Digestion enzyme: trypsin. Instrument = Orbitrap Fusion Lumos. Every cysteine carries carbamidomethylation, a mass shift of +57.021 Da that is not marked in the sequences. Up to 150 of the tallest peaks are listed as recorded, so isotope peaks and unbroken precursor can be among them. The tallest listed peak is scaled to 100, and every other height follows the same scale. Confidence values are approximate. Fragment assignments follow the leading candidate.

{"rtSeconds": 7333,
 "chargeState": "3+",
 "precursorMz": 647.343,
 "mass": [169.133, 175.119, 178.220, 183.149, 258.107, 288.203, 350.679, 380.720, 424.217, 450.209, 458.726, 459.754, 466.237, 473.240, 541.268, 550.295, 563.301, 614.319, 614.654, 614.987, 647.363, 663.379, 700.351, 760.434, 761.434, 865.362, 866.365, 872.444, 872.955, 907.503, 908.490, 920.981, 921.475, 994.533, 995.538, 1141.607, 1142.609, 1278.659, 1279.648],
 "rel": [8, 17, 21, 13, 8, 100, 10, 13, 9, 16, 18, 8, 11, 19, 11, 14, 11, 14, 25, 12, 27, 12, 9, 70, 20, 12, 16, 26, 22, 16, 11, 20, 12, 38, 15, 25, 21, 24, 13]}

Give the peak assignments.
175.119 -> y1 +R, 288.203 -> y2 +I, 550.295 -> y4 +FD, 663.379 -> y5 +L, 760.434 -> y6 +P, 380.720 -> y6^2, 907.503 -> y7 +F, 994.533 -> y8 +S, 1141.607 -> y9 +F, 1278.659 -> y10 +H, 872.444 -> y15^2, 920.981 -> y16^2 +P, 614.319 -> y16^3, 169.133 -> a2, 450.209 -> int. PGASH, 473.240 -> int. PLFD, 614.654 -> y16^3 isotope, 614.987 -> y16^3 2nd isotope, 761.434 -> y6 isotope, 921.475 -> y16^2 isotope, 995.538 -> y8 isotope, 1142.609 -> y9 isotope

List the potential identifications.
- VPGASHIHFSFPLFDIR | 99%